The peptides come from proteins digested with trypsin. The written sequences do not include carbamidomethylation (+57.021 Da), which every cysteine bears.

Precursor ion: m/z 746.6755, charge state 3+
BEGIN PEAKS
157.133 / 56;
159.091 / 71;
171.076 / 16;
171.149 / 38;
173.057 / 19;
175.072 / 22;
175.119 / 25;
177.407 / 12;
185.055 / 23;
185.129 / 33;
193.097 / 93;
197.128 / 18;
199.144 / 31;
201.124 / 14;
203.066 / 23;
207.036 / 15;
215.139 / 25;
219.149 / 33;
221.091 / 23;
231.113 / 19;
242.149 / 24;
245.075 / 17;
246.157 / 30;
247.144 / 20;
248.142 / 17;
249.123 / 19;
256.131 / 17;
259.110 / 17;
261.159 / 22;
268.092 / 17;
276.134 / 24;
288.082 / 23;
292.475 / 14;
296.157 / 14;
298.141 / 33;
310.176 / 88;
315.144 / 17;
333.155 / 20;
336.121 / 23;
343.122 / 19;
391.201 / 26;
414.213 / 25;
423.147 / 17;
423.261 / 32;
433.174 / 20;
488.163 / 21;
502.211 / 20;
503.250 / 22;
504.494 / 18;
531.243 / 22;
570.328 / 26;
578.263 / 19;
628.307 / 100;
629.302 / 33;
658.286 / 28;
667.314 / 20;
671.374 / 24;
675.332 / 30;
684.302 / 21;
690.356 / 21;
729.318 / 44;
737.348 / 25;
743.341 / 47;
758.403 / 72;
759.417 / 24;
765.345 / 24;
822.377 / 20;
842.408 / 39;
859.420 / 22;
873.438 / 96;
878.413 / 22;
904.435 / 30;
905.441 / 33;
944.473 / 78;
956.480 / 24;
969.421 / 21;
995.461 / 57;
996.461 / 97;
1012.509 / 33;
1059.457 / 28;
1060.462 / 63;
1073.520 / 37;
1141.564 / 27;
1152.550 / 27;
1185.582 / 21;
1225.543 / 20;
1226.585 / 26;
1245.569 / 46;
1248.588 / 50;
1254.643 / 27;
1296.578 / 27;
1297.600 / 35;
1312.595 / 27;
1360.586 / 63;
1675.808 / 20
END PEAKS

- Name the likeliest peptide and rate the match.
  GYDSTGIAIDGDEADSTFIYK
Est. probability: 99%

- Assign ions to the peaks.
  m/z 193.097: a_2
m/z 221.091: b_2
m/z 242.149: internal-GIA
m/z 288.082: internal-DGD
m/z 310.176: y_2
m/z 336.121: b_3
m/z 423.147: b_4
m/z 423.261: y_3
m/z 570.328: y_4
m/z 671.374: y_5
m/z 737.348: y_13++
m/z 758.403: y_6
m/z 765.345: b_8
m/z 873.438: y_7
m/z 878.413: b_9
m/z 944.473: y_8
m/z 1073.520: y_9
m/z 1245.569: y_11
m/z 1360.586: y_12

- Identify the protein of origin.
  Glutamine--fructose-6-phosphate aminotransferase [isomerizing] (GFA1, P14742), residues 34 to 54.

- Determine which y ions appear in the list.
  y2, y3, y4, y5, y6, y7, y8, y9, y11, y12 and y13.

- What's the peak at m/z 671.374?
  m/z 671.374, ion y_5, the last 5 residues (TFIYK), charge 1+.